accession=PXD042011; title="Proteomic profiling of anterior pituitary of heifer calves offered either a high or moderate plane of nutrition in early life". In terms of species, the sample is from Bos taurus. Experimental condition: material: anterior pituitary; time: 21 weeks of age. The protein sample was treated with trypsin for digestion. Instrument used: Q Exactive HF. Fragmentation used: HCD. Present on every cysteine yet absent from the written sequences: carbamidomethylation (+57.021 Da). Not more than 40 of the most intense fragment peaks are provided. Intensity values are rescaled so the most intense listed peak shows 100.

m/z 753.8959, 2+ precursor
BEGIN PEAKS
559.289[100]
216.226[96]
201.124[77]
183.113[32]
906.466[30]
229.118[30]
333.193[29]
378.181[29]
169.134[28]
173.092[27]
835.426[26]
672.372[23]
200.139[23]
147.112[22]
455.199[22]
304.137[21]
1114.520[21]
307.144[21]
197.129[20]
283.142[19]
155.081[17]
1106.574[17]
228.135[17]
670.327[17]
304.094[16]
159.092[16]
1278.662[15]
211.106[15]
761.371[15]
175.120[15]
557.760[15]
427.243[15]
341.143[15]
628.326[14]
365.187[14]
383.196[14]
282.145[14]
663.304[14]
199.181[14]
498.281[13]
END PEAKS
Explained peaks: 147.112 = y1; 333.193 = y2; 559.289 = y4; 672.372 = y5; 906.466 = y7; 1106.574 = y9; 1278.662 = y11; 229.118 = b2; 835.426 = b8; 211.106 = b2-H2O; 282.145 = b3-H2O; 383.196 = b4-H2O; 201.124 = a2; 155.081 = int AT-H2O; 173.092 = int AT; 159.092 = immonium W
Matches:
1. EVATSLAYLPEWK (prob. 0.99)
Bonds covered: 7 of 12; Residues the ladder does not order: E1-V2, A3-T4, S5-L6, A7-Y8, P10-E11